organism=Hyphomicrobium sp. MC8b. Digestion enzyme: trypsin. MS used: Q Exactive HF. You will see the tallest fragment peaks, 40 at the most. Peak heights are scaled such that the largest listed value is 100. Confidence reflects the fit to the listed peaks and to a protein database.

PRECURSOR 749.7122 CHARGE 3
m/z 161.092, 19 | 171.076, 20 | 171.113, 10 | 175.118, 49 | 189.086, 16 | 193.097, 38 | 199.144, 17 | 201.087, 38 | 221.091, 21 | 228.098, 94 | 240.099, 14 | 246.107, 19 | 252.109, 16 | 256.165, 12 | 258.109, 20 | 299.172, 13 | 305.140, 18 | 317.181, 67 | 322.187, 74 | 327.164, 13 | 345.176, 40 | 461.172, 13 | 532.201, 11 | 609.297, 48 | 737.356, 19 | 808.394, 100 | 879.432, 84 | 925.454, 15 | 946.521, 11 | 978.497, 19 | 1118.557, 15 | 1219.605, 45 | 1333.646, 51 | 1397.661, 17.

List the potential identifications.
STGVVVVAHNTGM[+15.9949]VAAQSAEFR
Confidence in the match: 99%
Other candidates: n/a

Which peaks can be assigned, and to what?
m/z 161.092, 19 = a2 | 171.076, 20 = b2-H2O | 171.113, 10 = internal VA | 175.118, 49 = y1 | 189.086, 16 = b2 | 193.097, 38 = n/a | 199.144, 17 = internal VV | 201.087, 38 = internal AE | 221.091, 21 = n/a | 228.098, 94 = b3-H2O | 240.099, 14 = n/a | 246.107, 19 = b3 | 252.109, 16 = internal HN | 256.165, 12 = internal GVV | 258.109, 20 = n/a | 299.172, 13 = n/a | 305.140, 18 = n/a | 317.181, 67 = a4 | 322.187, 74 = y2 | 327.164, 13 = b4-H2O | 345.176, 40 = b4 | 461.172, 13 = n/a | 532.201, 11 = n/a | 609.297, 48 = y5 | 737.356, 19 = y6 | 808.394, 100 = y7 | 879.432, 84 = y8 | 925.454, 15 = n/a | 946.521, 11 = n/a | 978.497, 19 = y9 | 1118.557, 15 = y11-CH4SO | 1219.605, 45 = y12-CH4SO | 1333.646, 51 = y13-CH4SO | 1397.661, 17 = n/a.